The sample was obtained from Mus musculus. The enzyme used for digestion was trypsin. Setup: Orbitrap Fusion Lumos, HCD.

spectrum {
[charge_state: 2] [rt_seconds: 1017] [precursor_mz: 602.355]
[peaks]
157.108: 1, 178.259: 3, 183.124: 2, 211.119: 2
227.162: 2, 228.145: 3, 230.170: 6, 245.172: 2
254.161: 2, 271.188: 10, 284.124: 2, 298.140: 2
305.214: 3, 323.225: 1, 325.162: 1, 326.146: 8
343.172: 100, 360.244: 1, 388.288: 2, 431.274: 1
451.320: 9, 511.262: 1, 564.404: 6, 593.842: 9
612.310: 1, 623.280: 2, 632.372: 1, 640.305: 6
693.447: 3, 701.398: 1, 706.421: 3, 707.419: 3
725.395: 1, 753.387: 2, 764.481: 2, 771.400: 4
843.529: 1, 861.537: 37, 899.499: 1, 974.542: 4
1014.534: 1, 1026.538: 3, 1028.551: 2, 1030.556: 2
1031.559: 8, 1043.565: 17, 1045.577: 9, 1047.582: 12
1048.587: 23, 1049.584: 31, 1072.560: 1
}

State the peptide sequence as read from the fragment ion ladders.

With a charge of 2+, the precursor at m/z 602.355 amounts to 1202.695 Da as a neutral molecule.

Here is the y series, read from the C-terminus and starting from water plus a proton (19.018):
y1 451.320: +432.302 = K(+304.21)
y2 564.404: +113.084 = L/I
y3 693.447: +129.043 = E
y4 764.481: +71.034 = A
y5 861.537: +97.056 = P
What is left from the last y ion to MH+: 342.17 = tentatively R + W, order unknown

In the b series, reading runs from the N-terminus and begins at a proton (1.007):
b2 228.145: +227.138 = tentatively A + R, or L/I + N, or Q + V, order unknown
b3 343.172: +115.027 = D
b5 511.262: +168.090 = tentatively A + P, order unknown
b6 640.305: +129.043 = E
b7 753.387: +113.082 = L/I
Final b -> MH+ less water: 432.31 = K(+304.21)

That gives <gap 227.138>DPAELK(tmtpro); these steps do not settle the rest. Leu and Ile weigh the same, so both are written L.

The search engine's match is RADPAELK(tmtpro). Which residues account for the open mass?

227.138 = RA (calculated 227.138)
Total: 1202.694 Da calculated, 1202.695 Da from the precursor.

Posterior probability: 0.99
Assigned peaks: 343.172 b3 | 861.537 y5 | 593.842 parent-NH3++ | 451.320 y1 | 326.146 b3-NH3 | 564.404 y2 | 640.305 b6 | 305.214 cleaved tag | 228.145 b2 | 693.447 y3 | 753.387 b7 | 623.280 b6-NH3 | 764.481 y4 | 298.140 PAE internal | 284.124 ADP internal | 211.119 b2-NH3 | 725.395 a7 | 325.162 b3-H2O | 843.529 y5-H2O | 612.310 a6 | 431.274 y5++ | 511.262 b5